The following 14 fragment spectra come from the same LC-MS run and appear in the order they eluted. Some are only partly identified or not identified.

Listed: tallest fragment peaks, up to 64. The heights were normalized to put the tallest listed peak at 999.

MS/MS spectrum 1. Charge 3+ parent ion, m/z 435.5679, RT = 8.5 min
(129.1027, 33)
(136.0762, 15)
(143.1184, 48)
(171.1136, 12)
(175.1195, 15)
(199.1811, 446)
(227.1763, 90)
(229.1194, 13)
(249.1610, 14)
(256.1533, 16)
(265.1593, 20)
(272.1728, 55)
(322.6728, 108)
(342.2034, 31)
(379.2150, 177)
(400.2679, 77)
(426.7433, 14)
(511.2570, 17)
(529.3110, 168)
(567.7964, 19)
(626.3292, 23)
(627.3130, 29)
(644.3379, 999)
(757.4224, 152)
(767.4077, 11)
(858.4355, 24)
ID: AVIYTEKESHK [moderate] / ELVYDVGSGIPR [very low]
Identified fragments under the best match: 129.1027 y1-H2O, 136.0762 immonium Y, 143.1184 a2, 171.1136 b2, 511.2570 b9^2+, 567.7964 y9^2+, 858.4355 y7
Probably mixed in: LIDEKPR, charge 2, m/z 435.76; its peaks: 175.1195 y1, 227.1763 b2, 272.1728 y2, 342.2034 b3, 400.2679 y3, 529.3110 y4, 644.3379 y5, 757.4224 y6

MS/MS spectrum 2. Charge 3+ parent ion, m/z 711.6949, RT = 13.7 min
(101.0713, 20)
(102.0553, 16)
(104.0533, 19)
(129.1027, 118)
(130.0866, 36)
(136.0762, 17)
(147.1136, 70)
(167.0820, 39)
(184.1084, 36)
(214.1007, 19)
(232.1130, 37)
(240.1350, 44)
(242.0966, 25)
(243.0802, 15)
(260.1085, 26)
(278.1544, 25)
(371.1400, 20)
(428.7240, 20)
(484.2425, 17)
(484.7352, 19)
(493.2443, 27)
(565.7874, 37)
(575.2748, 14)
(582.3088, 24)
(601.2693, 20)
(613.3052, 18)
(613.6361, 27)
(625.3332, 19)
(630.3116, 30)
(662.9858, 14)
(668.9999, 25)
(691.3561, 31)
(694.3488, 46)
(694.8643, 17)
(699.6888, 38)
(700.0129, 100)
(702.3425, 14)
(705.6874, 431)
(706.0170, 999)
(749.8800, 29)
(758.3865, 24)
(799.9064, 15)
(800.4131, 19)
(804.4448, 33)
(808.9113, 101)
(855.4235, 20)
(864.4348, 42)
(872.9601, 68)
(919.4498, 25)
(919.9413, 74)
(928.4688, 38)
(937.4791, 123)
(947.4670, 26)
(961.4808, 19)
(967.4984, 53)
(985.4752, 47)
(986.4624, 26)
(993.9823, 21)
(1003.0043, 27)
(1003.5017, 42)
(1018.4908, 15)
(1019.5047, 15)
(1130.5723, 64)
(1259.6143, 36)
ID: QMEKTQKEYYLREQMK [high]
Intensity explained: 86%
Identified fragments: 101.0713 a1, 102.0553 immonium E, 104.0533 immonium M, 129.1027 y1-H2O, 130.0866 y1-NH3, 136.0762 immonium Y, 147.1136 y1, 232.1130 a2, 242.0966 b2-H2O, 243.0802 b2-NH3, 260.1085 b2, 278.1544 y2, 371.1400 b3-H2O, 428.7240 b7-H2O^2+, 493.2443 b8-H2O^2+, 565.7874 y8^2+, 575.2748 b9-NH3^2+, 582.3088 y13^3+, 601.2693 b5-NH3, 630.3116 y9^2+, 668.9999 y15^3+, 691.3561 y5, 694.3488 y10^2+, 705.6874 parent-H2O^3+, 706.0170 parent-NH3^3+, 749.8800 y11-NH3^2+, 758.3865 y11^2+, 799.9064 b12^2+, 800.4131 b12^2+ 13C, 804.4448 y6, 808.9113 y12^2+, 855.4235 b13-H2O^2+, 864.4348 b13^2+, 872.9601 y13^2+, 919.4498 b14-H2O^2+, 919.9413 b14-NH3^2+, 928.4688 b14^2+, 937.4791 y14^2+, 967.4984 y7, 985.4752 b8-H2O, 986.4624 b8-NH3, 993.9823 b15^2+, 1003.0043 y15^2+, 1003.5017 b8, 1130.5723 y8, 1259.6143 y9

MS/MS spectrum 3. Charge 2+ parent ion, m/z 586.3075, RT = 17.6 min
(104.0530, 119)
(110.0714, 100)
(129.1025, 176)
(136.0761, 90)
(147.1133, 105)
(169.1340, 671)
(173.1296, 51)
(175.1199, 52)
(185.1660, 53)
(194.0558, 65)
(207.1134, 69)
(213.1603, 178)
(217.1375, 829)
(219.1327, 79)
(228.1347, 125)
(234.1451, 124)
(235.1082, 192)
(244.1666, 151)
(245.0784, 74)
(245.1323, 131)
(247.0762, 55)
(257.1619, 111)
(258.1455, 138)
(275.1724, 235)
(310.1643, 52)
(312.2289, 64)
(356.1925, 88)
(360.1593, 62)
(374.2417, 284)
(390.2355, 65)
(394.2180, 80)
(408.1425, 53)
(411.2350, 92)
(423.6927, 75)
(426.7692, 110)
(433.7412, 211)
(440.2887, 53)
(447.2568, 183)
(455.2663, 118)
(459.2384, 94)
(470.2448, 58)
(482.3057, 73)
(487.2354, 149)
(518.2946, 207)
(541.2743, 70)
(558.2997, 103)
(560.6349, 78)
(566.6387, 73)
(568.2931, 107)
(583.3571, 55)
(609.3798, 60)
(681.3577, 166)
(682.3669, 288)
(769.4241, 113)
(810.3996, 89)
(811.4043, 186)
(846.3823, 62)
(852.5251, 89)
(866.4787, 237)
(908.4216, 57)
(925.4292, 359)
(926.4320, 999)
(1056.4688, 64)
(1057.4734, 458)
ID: YAAPGETPPLR [high]
Intensity explained: 11%
Identified fragments: 136.0761 immonium Y, 175.1199 y1, 207.1134 a2, 235.1082 b2, 433.7412 y8^2+, 482.3057 y4, 583.3571 y5, 769.4241 y7, 866.4787 y8
Probably mixed in: IMDEYAGGVSK, charge 2, m/z 585.28; its peaks: 147.1133 y1, 234.1451 y2, 245.1323 b2, 360.1593 b3, 390.2355 y4, 447.2568 y5, 518.2946 y6, 681.3577 y7, 810.3996 y8, 925.4292 y9, 1056.4688 y10

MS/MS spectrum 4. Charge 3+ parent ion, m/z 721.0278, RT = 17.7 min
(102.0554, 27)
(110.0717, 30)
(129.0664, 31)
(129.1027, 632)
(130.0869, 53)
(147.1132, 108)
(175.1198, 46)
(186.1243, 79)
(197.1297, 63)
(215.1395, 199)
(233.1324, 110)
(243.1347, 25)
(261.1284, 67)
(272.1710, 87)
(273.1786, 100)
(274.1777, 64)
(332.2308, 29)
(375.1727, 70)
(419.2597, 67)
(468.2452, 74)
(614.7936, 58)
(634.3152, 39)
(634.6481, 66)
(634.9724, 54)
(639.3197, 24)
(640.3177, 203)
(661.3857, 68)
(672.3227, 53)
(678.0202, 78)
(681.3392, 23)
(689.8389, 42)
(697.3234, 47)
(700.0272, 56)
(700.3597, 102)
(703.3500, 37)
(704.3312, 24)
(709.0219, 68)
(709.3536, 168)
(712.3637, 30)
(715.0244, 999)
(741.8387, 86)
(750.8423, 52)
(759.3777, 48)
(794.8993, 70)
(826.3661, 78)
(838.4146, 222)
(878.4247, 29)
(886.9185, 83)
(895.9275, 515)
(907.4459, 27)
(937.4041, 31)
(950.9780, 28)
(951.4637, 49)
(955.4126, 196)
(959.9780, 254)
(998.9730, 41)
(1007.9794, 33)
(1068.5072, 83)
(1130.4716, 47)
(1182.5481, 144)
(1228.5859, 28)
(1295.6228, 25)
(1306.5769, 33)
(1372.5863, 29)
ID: EIKDSAYRYQMDIESGKK [very high]
Intensity explained: 63%
Identified fragments: 102.0554 a1, 129.1027 y1-H2O, 130.0869 y1-NH3, 147.1132 y1, 186.1243 int. GK, 215.1395 a2, 243.1347 b2, 332.2308 y3, 419.2597 y4, 468.2452 b4-H2O, 640.3177 y16^3+, 661.3857 y6, 715.0244 parent-H2O^3+, 741.8387 b12-H2O^2+, 750.8423 b12^2+, 759.3777 y12^2+, 794.8993 y13^2+, 838.4146 y14^2+, 886.9185 y15-H2O^2+, 895.9275 y15^2+, 907.4459 y8, 950.9780 y16-H2O^2+, 951.4637 y16-NH3^2+, 959.9780 y16^2+, 998.9730 b17-H2O^2+, 1007.9794 b17^2+

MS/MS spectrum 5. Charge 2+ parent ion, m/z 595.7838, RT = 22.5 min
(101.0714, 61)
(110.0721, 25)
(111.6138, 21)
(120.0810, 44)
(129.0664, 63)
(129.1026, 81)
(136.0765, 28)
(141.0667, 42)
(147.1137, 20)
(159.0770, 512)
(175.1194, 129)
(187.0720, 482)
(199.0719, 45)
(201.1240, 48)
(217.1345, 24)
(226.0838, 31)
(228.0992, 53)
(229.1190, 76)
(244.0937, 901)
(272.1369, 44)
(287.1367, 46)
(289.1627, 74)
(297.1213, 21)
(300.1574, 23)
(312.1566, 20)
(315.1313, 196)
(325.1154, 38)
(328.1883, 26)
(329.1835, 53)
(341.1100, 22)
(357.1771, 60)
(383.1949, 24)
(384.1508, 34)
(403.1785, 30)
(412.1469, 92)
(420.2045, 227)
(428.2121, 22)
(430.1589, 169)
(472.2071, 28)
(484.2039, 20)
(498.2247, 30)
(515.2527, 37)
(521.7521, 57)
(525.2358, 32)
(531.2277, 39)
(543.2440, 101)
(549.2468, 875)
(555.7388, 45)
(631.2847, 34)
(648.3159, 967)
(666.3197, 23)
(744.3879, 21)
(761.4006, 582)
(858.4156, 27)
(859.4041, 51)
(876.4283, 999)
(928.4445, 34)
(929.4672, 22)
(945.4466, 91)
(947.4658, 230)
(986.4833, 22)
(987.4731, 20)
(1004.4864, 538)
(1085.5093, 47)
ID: DAGADLVEMNR [high]
Intensity explained: 88%
Identified fragments: 101.0714 int. AG-CO, 129.0664 int. AG, 159.0770 a2, 175.1194 y1, 187.0720 b2, 201.1240 int. DL-CO, 226.0838 b3-H2O, 229.1190 int. DL, 244.0937 b3, 272.1369 y2-NH3, 287.1367 a4, 289.1627 y2, 297.1213 b4-H2O, 300.1574 int. ADL, 315.1313 b4, 328.1883 int. DLV, 357.1771 int. GADL, 403.1785 y3-NH3, 412.1469 b5-H2O, 420.2045 y3, 430.1589 b5, 525.2358 b6-H2O, 543.2440 b6, 549.2468 y4, 631.2847 y5-NH3, 648.3159 y5, 761.4006 y6, 858.4156 y7-H2O, 859.4041 y7-NH3, 876.4283 y7, 947.4658 y8, 986.4833 y9-H2O, 1004.4864 y9

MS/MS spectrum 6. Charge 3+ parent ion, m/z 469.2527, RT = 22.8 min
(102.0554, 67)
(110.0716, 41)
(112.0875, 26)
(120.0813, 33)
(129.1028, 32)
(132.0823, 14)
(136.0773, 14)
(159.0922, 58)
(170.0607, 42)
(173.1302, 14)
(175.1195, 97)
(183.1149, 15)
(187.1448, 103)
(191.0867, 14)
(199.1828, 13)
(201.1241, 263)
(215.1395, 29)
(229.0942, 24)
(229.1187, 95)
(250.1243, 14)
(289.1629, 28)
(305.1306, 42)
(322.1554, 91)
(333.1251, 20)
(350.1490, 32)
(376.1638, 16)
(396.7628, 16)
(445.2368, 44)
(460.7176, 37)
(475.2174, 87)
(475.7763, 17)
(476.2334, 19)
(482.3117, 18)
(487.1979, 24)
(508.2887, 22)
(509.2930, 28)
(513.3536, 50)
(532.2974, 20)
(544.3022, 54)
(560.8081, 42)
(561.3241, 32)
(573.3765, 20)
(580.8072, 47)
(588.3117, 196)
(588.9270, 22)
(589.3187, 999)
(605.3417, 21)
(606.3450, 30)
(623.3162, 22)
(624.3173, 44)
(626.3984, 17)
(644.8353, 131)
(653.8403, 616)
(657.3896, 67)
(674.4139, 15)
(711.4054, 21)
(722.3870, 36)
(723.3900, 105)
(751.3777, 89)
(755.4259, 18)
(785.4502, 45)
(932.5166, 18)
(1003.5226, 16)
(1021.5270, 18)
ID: VEGGNFQLVMRR [very high]
Intensity explained: 62%
Identified fragments: 102.0554 immonium E, 112.0875 immonium R-NH3, 120.0813 immonium F, 175.1195 y1, 201.1241 a2, 229.0942 int. GGN, 229.1187 b2, 376.1638 int. GGNF, 445.2368 y3-NH3, 532.2974 y8^2+, 544.3022 y4-NH3, 560.8081 y9^2+, 580.8072 y10-NH3^2+, 589.3187 y10^2+, 644.8353 y11-H2O^2+, 653.8403 y11^2+, 657.3896 y5-NH3, 674.4139 y5, 785.4502 y6-NH3, 932.5166 y7-NH3

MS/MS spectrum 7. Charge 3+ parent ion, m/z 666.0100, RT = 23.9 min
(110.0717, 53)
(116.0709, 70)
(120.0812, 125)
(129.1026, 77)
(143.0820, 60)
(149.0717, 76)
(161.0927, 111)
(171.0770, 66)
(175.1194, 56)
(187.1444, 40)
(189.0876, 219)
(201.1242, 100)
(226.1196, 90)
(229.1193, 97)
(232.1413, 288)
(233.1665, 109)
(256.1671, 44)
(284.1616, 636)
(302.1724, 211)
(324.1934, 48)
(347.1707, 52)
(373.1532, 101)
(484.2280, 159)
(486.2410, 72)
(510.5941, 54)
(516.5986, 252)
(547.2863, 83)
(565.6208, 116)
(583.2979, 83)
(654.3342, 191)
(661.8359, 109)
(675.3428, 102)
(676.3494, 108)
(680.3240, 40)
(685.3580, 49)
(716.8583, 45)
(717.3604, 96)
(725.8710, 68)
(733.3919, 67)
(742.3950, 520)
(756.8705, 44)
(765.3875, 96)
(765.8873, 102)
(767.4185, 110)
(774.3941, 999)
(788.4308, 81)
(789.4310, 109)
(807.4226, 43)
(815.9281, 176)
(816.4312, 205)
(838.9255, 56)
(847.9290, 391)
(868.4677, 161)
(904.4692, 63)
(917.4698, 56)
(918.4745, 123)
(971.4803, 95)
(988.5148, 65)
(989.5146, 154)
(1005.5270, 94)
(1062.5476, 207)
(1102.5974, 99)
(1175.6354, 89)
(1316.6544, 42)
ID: STIFPQM[+15.9949]IGHTLAVHDGR [low] / STIFPQM[+15.9949]IGHTIAVHDGR [low]
Identified fragments under the best match: 110.0717 immonium H, 120.0812 immonium F, 161.0927 a2, 171.0770 b2-H2O, 175.1194 y1, 189.0876 b2, 226.1196 int. PQ, 232.1413 y2, 284.1616 b3-H2O, 302.1724 b3, 347.1707 y3, 373.1532 int. PQM[+15.9949], 484.2280 y4, 486.2410 int. PQM[+15.9949]I, 565.6208 y15^3+, 583.2979 y5, 654.3342 y6, 661.8359 y12^2+, 680.3240 int. PQM[+15.9949]IGH, 716.8583 y13-H2O^2+, 717.3604 y13-NH3^2+, 725.8710 y13^2+, 742.3950 y14-CH4SO^2+, 765.3875 y14-H2O^2+, 765.8873 y14-NH3^2+, 767.4185 y7, 774.3941 y14^2+, 815.9281 y15-CH4SO^2+, 816.4312 b15-H2O^2+, 838.9255 y15-H2O^2+, 847.9290 y15^2+, 868.4677 y8, 904.4692 y16^2+, 1005.5270 y9, 1062.5476 y10, 1175.6354 y11
Probably mixed in: EVLAEIQGSEVR, charge 2, m/z 665.36; its peaks: 229.1193 b2, 547.2863 y5, 675.3428 y6, 788.4308 y7, 917.4698 y8, 988.5148 y9

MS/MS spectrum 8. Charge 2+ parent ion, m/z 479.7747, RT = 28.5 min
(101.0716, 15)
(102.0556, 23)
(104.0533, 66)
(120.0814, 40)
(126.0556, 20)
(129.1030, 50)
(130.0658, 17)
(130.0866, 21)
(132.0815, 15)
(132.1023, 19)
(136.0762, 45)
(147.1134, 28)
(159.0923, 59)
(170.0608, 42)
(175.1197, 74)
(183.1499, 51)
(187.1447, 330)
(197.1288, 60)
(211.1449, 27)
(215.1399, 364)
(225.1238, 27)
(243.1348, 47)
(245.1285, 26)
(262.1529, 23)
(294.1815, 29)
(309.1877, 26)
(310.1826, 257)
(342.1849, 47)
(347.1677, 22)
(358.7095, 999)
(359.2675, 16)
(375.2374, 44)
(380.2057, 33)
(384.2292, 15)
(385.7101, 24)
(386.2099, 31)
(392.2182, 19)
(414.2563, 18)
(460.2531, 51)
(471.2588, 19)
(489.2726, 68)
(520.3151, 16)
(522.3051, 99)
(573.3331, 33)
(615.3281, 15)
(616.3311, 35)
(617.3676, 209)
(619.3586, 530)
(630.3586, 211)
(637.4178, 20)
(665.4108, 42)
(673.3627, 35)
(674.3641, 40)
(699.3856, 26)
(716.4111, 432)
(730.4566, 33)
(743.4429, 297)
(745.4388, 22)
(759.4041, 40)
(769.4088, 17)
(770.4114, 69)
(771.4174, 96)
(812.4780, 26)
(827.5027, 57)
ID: MPLPPYIK [high]
Intensity explained: 11%
Identified fragments: 104.0533 immonium M, 129.1030 y1-H2O, 130.0866 y1-NH3, 136.0762 immonium Y, 147.1134 y1, 309.1877 y5^2+, 342.1849 b3, 414.2563 y7^2+, 471.2588 parent-NH3^2+, 520.3151 y4, 617.3676 y5, 730.4566 y6, 827.5027 y7

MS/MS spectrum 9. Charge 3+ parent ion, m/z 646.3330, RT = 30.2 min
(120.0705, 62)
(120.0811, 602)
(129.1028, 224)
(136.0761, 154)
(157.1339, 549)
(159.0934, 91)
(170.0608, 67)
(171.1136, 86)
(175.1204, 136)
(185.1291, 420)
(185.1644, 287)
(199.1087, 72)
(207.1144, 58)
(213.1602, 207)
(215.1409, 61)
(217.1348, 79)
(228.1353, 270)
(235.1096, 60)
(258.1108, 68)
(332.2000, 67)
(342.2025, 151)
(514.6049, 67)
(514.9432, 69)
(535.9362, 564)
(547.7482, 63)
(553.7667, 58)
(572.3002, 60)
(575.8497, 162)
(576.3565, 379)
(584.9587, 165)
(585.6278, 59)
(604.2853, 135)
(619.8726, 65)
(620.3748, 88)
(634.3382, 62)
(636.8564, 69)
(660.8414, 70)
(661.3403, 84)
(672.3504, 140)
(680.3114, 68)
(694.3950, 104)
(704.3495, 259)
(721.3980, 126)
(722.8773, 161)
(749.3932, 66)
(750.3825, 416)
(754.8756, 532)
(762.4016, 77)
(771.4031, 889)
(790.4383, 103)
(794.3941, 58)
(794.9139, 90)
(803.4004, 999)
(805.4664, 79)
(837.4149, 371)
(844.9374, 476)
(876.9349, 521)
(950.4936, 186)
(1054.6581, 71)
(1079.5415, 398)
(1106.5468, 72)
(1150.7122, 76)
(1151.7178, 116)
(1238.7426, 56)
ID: AIFPTSLIEQEM[+15.9949]TRER [very high]
Intensity explained: 55%
Identified fragments: 120.0811 immonium F, 157.1339 a2, 175.1204 y1, 185.1291 b2, 332.2000 b3, 535.9362 y13^3+, 547.7482 y8^2+, 584.9587 y14^3+, 604.2853 y9^2+, 660.8414 y10^2+, 661.3403 y10^2+ 13C, 672.3504 y11-CH4SO^2+, 704.3495 y11^2+, 722.8773 y12-CH4SO^2+, 754.8756 y12^2+, 771.4031 y13-CH4SO^2+, 794.3941 y13-H2O^2+, 803.4004 y13^2+, 844.9374 y14-CH4SO^2+, 876.9349 y14^2+

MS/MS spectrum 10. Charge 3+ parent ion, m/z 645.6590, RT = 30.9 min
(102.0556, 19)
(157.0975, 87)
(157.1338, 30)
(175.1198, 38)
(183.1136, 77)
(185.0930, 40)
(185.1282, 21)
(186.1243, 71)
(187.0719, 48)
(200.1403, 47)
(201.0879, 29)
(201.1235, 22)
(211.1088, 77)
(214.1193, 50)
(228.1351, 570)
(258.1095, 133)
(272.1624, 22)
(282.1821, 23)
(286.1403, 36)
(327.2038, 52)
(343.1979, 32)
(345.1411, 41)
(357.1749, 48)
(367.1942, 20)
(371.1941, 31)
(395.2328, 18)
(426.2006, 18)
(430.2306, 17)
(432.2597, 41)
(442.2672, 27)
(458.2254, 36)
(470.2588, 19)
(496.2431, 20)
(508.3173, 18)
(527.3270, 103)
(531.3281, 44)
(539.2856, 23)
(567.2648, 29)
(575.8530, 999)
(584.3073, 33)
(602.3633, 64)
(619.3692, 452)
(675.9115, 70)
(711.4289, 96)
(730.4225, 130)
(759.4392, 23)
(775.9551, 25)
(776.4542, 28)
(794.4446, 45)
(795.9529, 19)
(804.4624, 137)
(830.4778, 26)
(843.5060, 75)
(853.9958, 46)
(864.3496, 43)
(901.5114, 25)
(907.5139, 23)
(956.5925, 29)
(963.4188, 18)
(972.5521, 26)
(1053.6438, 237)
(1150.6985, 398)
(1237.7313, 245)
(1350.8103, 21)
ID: DRNYGEEVAAAIDKEVR [high]
Intensity explained: 5%
Identified fragments: 102.0556 immonium E, 175.1198 y1, 531.3281 y4, 759.4392 y6, 830.4778 y7, 864.3496 b7, 901.5114 y8, 963.4188 b8, 972.5521 y9
Probably mixed in: LNVGEAISPPLIQAVKER, charge 3, m/z 645.37; its peaks: 228.1351 b2, 327.2038 b3, 432.2597 y3, 584.3073 b6, 602.3633 y5, 730.4225 y6, 843.5060 y7, 956.5925 y8, 1053.6438 y9, 1150.6985 y10, 1237.7313 y11, 1350.8103 y12

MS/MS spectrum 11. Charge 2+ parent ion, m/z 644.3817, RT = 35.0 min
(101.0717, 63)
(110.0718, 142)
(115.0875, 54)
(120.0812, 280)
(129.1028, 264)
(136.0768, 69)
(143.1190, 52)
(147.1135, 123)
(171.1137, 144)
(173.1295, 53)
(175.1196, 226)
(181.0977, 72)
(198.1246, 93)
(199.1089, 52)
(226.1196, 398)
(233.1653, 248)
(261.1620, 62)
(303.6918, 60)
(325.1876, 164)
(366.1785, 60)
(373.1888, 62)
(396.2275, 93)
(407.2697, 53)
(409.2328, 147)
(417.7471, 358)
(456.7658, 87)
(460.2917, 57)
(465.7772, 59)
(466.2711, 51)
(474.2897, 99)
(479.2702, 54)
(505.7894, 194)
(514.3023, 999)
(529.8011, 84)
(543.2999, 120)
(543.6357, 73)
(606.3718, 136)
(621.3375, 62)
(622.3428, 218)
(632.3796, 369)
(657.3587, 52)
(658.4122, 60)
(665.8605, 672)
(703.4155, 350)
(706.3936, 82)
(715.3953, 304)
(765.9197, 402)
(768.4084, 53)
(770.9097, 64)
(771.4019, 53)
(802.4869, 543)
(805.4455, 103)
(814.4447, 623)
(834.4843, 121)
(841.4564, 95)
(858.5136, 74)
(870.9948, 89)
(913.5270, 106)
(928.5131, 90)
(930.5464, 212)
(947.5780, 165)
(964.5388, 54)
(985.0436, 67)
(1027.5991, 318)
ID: VATGTSLIADIVK [high]
Intensity explained: 8%
Identified fragments: 129.1028 y1-H2O, 143.1190 a2, 147.1135 y1, 171.1137 b2, 474.2897 y4, 658.4122 y6, 858.5136 y8

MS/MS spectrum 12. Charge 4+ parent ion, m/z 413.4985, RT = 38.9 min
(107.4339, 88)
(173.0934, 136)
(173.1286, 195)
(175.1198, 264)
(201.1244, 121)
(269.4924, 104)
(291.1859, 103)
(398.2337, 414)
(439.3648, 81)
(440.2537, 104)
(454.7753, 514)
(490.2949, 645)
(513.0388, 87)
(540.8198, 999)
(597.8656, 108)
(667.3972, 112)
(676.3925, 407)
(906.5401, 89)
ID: VSLSAITALVDRLHR [very high]
Intensity explained: 88%
Identified fragments: 173.0934 int. TA, 173.1286 int. SL-CO, 175.1198 y1, 201.1244 int. SL, 291.1859 y4^2+, 398.2337 y6^2+, 440.2537 b5-H2O, 454.7753 y7^2+, 490.2949 y8^2+, 540.8198 y9^2+, 667.3972 y12-H2O^2+, 676.3925 y12^2+

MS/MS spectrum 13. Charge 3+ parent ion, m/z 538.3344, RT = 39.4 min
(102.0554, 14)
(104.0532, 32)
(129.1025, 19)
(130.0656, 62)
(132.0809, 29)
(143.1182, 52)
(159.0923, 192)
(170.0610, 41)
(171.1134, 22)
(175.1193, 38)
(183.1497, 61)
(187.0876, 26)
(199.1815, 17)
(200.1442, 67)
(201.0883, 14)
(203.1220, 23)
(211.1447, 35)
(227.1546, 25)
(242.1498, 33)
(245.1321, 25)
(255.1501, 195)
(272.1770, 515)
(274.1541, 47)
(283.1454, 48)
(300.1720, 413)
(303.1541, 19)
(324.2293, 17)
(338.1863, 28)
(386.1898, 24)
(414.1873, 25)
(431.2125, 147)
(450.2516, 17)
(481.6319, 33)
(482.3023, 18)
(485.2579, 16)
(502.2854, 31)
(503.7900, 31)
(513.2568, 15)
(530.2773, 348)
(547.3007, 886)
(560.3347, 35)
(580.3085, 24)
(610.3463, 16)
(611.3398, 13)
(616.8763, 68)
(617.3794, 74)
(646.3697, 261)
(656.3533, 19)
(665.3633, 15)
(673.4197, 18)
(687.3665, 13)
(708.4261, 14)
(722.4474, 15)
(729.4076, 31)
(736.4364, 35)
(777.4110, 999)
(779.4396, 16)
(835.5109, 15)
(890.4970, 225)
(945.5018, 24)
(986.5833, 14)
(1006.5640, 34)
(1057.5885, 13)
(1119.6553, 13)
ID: AVPILLGGLAKLEYR [high]
Intensity explained: 9%
Identified fragments: 102.0554 immonium E, 143.1182 a2, 171.1134 b2, 175.1193 y1, 338.1863 y2, 481.6319 y13^3+, 503.7900 y9^2+, 560.3347 y10^2+, 580.3085 y4, 616.8763 y11^2+, 617.3794 y11^2+ 13C, 673.4197 y12^2+, 779.4396 y6, 1006.5640 y9, 1119.6553 y10
Probably mixed in: WLMVPAFGR, charge 2, m/z 538.79; its peaks: 300.1720 b2, 431.2125 b3, 547.3007 y5, 646.3697 y6, 777.4110 y7, 890.4970 y8

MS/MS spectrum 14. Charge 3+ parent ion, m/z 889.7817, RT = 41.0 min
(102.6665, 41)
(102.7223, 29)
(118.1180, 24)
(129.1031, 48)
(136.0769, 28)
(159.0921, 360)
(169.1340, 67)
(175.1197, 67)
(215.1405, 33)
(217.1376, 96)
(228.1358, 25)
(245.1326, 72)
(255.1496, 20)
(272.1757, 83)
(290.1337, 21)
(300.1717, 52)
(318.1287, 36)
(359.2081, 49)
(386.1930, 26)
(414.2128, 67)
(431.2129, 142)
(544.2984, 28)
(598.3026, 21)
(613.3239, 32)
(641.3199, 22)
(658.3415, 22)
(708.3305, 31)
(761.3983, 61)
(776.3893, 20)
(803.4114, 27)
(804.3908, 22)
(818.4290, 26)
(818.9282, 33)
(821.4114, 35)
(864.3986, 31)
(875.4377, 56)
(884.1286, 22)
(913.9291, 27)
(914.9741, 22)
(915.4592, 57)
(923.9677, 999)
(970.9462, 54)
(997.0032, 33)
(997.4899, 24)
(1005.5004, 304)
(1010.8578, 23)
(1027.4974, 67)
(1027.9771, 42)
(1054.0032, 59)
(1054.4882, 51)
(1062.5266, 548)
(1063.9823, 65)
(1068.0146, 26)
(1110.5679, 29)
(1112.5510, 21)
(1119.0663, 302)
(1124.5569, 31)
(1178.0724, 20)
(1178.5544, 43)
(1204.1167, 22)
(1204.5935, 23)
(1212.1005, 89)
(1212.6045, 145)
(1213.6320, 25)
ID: LMWLNYPNNPVAVSANREFFER [very high]
Intensity explained: 76%
Identified fragments: 136.0769 immonium Y, 159.0921 immonium W, 175.1197 y1, 217.1376 a2, 228.1358 int. LN, 245.1326 b2, 272.1757 int. WL-CO, 290.1337 int. MW-CO, 300.1717 int. WL, 318.1287 int. MW, 414.2128 int. WLN, 431.2129 b3, 544.2984 b4, 598.3026 y4, 641.3199 b5-NH3, 658.3415 b5, 761.3983 y13^2+, 821.4114 b6, 875.4377 y15^2+, 915.4592 y16-NH3^2+, 923.9677 y16^2+, 997.4899 y7, 1005.5004 y17^2+, 1054.0032 y18-NH3^2+, 1062.5266 y18^2+, 1119.0663 y19^2+, 1212.1005 y20^2+, 1212.6045 y20^2+ 13C

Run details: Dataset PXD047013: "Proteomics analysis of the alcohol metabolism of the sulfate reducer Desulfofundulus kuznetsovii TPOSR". Species sampled: Desulfofundulus sp. TPOSR. Sample conditions: strain: TPOSR (DSM 110707); genome: GCF_011393055.1; material: cells; treatment: lactate (20 mM) as electron donor; time: mid-exponential phase. The protein sample was treated with trypsin for digestion. Acquisition: HCD on Orbitrap Exploris 480.